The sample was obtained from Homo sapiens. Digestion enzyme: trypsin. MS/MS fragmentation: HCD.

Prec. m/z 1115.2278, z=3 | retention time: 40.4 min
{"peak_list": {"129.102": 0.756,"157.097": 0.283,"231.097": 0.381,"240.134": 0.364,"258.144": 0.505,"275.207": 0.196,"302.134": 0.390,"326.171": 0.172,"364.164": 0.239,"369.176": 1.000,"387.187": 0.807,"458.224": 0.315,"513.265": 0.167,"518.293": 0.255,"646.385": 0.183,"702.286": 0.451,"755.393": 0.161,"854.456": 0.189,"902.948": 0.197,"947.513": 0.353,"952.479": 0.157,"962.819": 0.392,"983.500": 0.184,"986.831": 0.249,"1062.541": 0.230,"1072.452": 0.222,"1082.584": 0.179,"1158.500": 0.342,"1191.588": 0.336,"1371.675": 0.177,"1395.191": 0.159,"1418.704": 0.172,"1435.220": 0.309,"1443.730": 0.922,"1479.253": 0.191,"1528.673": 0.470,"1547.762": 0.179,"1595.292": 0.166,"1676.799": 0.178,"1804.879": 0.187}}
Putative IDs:
#1 [+43.0058]-ITEAPASEKEIVEVKEENIEDATEKGGEKK (confident, 99%)
Bonds covered: 16 of 29
Protein match: High mobility group nucleosome-binding domain-containing protein 5 (HMGN5, P82970)
Observed mass: 3342.662 Da
Annotated peaks: a1 = 129.102, b1 = 157.097, internal TE = 231.097, b2-H2O = 240.134, b2 = 258.144, y2 = 275.207, internal TEA = 302.134, b3-H2O = 369.176, b3 = 387.187, b4 = 458.224, internal PASEK = 513.265, y5 = 518.293, y6 = 646.385, y16++ = 902.948, y9 = 947.513, y17++ = 952.479, y10 = 1062.541, y11 = 1191.588, y25++ = 1395.191, y13 = 1418.704, y26-NH3++ = 1435.220, y26++ = 1443.730, y27++ = 1479.253, y14 = 1547.762, y15 = 1676.799, y16 = 1804.879